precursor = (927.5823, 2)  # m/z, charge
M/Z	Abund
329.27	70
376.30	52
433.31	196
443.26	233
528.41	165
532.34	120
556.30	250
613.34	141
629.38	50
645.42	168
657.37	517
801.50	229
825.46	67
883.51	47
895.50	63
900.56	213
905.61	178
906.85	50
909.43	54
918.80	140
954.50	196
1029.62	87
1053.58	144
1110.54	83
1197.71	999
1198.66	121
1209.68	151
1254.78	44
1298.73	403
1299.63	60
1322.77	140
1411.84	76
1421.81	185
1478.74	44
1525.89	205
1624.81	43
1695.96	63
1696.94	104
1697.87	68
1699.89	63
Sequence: (tmt)-VNITPAEVGVLVGK(tmt) (0.99)
PTMs: a TMT 6/10/11-plex tag on the N-terminus and a TMT 6/10/11-plex tag on K14 | Molecular formula: C79[13C]8H150N18[15N]2O23 | Mass error: +5.9 ppm | Intensity explained: 86% | Cleavages seen: 12 of 13 | Protein: Profilin-1 (PFN1, P07737) | Residues: 41-54 | Order taken from the database: P5-A6
Interpreted peaks:
- 376.30: y1
- 433.31: y2
- 532.34: y3
- 645.42: y4
- 801.50: y6
- 900.56: y7
- 1029.62: y8
- 1197.71: y10
- 1298.73: y11
- 1411.84: y12
- 1525.89: y13
- 329.27: b1
- 443.26: b2
- 556.30: b3
- 657.37: b4
- 825.46: b6
- 954.50: b7
- 1053.58: b8
- 1110.54: b9
- 1209.68: b10
- 1322.77: b11
- 1421.81: b12
- 1478.74: b13
- 883.51: y7-NH3
- 528.41: a3
- 629.38: a4
- 918.80: precursor-H2O 2+
- 1198.66: y10 M+1
- 1299.63: y11 M+1

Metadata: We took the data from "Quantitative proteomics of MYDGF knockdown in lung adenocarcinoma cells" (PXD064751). Species of origin: Homo sapiens. For digestion, trypsin was used. Instrument: Orbitrap Fusion Lumos; fragmentation: CID. Fragment m/z values are accurate only to about 0.5.